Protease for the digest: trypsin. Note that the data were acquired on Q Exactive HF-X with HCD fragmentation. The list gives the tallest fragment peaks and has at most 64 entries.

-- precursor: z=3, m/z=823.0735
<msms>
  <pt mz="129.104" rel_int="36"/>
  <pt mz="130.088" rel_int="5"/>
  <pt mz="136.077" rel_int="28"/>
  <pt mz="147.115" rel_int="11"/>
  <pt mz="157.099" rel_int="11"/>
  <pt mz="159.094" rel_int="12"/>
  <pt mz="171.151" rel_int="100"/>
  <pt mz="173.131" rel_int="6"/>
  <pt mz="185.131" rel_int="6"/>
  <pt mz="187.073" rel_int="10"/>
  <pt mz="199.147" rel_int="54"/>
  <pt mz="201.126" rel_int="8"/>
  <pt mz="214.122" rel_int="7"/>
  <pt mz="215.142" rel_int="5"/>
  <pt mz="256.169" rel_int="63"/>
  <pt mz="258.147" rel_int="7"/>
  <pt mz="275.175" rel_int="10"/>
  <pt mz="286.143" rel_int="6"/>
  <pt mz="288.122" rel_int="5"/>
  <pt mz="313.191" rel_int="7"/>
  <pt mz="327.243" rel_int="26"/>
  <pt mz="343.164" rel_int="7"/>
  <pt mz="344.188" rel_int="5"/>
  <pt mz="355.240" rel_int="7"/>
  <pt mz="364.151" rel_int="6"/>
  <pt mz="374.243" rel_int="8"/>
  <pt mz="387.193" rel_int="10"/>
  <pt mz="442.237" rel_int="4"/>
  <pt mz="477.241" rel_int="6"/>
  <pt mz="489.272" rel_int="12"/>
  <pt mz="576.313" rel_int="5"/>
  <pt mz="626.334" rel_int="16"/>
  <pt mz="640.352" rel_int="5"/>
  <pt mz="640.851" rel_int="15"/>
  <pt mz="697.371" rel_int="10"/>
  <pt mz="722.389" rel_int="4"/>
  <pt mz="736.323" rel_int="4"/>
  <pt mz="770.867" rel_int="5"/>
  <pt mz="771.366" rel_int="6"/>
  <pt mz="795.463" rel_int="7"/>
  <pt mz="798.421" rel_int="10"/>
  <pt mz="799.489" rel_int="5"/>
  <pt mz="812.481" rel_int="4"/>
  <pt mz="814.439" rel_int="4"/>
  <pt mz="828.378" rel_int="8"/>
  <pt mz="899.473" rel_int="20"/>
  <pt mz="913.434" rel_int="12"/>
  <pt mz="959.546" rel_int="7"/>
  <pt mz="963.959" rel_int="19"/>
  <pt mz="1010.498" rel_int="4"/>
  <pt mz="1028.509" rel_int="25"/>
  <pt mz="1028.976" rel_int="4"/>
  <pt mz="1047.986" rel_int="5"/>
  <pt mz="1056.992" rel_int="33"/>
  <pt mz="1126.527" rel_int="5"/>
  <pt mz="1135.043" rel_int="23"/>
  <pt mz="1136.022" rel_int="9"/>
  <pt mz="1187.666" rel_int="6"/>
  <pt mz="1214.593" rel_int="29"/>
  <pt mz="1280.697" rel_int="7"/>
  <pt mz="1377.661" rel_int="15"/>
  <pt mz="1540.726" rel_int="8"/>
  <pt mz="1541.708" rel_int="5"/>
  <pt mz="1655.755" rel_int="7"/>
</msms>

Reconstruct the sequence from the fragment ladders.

The precursor at m/z 823.0735 with charge 3+ has a neutral mass of 2466.199 Da.

y series (read from the C-terminus; start 19.018, water plus a proton):
y1 147.115: +128.097 = K
y2 275.175: +128.060 = Q
y3 374.243: +99.068 = V
y4 489.272: +115.029 = D
y5 626.334: +137.062 = H
y6 697.371: +71.037 = A
y7 798.421: +101.050 = T
y8 899.473: +101.052 = T
y9 1028.509: +129.036 = E
y10 1214.593: +186.084 = W
y11 1377.661: +163.068 = Y
y12 1540.726: +163.065 = Y
y13 1655.755: +115.029 = D
From: last y ion; to: whole peptide (MH+); difference: 811.45 = a gap, not read here

b series, reading in from the N-terminus, initial value a proton (1.007):
b2 199.147: +198.140 = maybe V + V
b3 256.169: +57.022 = G
b4 355.240: +99.071 = V

From b 355.240, y 1655.755 and the neutral mass: 457.22 = a gap, not read here

These singly charged ions give only part of the sequence: <gap 198.140>GV<gap 457.22>DYYWETTAHDVQK.

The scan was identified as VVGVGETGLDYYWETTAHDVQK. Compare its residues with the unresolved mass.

198.140 Da is VV, whose residues add up to 198.137.
457.22 Da is GETGL, whose residues add up to 457.217.
The peptide's calculated mass is 2466.170 Da.

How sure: confident
Assigned peaks: 129.104 is y1-H2O; 130.088 is y1-NH3; 136.077 is imm Y; 147.115 is y1; 157.099 is int. VG; 159.094 is imm W; 171.151 is a2; 187.073 is int. GE; 199.147 is b2; 214.122 is int. GVG; 256.169 is b3; 258.147 is y2-NH3; 275.175 is y2; 286.143 is int. VGE; 288.122 is int. GET; 313.191 is int. VGVG; 327.243 is a4; 343.164 is int. DVQ; 355.240 is b4; 374.243 is y3; 387.193 is int. VGET; 489.272 is y4; 626.334 is y5; 697.371 is y6; 770.867 is y12++; 771.366 is y12++ iso1; 798.421 is y7; 828.378 is y13++; 899.473 is y8; 913.434 is y15++; 963.959 is y16++; 1010.498 is y9-H2O; 1028.509 is y9; 1047.986 is y18-H2O++; 1056.992 is y18++; 1126.527 is y20-NH3++; 1135.043 is y20++; 1214.593 is y10; 1377.661 is y11; 1540.726 is y12; 1655.755 is y13